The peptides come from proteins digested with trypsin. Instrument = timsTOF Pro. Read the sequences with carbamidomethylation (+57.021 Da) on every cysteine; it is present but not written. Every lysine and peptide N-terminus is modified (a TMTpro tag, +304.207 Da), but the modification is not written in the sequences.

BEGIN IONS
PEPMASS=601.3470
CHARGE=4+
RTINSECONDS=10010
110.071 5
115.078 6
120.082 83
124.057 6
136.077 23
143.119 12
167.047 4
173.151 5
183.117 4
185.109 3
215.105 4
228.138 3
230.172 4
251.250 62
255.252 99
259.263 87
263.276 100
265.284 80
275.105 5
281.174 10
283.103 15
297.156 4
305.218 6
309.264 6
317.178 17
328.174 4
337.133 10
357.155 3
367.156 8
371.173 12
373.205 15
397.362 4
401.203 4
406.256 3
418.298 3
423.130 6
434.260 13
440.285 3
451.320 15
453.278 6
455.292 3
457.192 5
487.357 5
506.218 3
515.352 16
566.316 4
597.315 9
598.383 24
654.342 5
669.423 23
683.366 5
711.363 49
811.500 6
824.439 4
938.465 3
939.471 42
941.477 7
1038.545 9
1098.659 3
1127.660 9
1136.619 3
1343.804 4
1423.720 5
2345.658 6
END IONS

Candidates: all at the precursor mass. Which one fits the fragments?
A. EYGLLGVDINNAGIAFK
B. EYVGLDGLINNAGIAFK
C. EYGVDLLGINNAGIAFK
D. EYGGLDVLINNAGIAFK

D

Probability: 99%
Annotated peaks:
* 451.320 = y1
* 598.383 = y2
* 669.423 = y3
* 434.260 = b1
* 597.315 = b2
* 654.342 = b3
* 711.363 = b4
* 824.439 = b5
* 939.471 = b6
* 1038.545 = b7
* 406.256 = a1
* 683.366 = a4
* 440.285 = internal-VLIN
* 120.082 = immonium F
* 136.077 = immonium Y